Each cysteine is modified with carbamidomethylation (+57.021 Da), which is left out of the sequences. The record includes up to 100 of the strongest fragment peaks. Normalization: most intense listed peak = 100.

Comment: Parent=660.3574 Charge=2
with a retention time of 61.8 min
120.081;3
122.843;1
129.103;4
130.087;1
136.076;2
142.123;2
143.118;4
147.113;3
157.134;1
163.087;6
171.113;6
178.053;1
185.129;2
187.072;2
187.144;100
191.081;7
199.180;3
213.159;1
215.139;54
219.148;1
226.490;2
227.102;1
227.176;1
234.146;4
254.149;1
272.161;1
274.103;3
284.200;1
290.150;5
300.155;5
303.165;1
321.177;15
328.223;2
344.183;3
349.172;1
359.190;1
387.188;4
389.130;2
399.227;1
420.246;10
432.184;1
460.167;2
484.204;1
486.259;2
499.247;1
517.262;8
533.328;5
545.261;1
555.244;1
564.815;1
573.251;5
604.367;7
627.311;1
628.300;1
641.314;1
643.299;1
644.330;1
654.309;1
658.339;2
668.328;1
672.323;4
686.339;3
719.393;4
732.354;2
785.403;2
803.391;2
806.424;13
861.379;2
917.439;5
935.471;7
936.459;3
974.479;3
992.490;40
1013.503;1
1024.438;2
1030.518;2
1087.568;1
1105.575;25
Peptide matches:
#1 TLLGESDAIVSSK [99%]
Monoisotopic mass: 1318.6980 Da
Precursor error: +1.7 ppm
Matched intensity: 76%
Bonds covered: 11 of 12
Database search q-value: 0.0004
Source protein: Triosephosphate isomerase (TPI1, A0ABP0BWZ0)
Protein positions: 100-112
Stretches of unproven order: T1-L2
Peak labels: 147.113: y1; 234.146: y2; 321.177: y3; 420.246: y4; 533.328: y5; 604.367: y6; 719.393: y7; 806.424: y8; 935.471: y9; 992.490: y10; 1105.575: y11; 215.139: b2; 328.223: b3; 129.103: y1-H2O; 130.087: y1-NH3; 303.165: y3-H2O; 974.479: y10-H2O; 1087.568: y11-H2O; 187.144: a2; 143.118: int LG-CO; 157.134: int AI-CO; 171.113: int LG; 185.129: int AI; 187.072: int GE; 199.180: int LL-CO; 213.159: int IV; 227.176: int LL; 274.103: int GES; 300.155: int LGE; 387.188: int LGES; 389.130: int GESD; 399.227: int DAIV

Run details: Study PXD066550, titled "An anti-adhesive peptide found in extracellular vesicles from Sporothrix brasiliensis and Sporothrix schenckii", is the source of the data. The sample under study is from Sporothrix sp. Extracellular vesicles were isolated from two sporotrichosis agents, Sporothrix brasiliensis and Sporothrix schenckii, grown on solid medium, and their protein cargo was characterised by label-free proteomics to find shared and species-specific components. Three biological replicates per species were run, mostly in technical duplicate. The proteins were cleaved with trypsin. These are HCD spectra acquired on Orbitrap Exploris 480.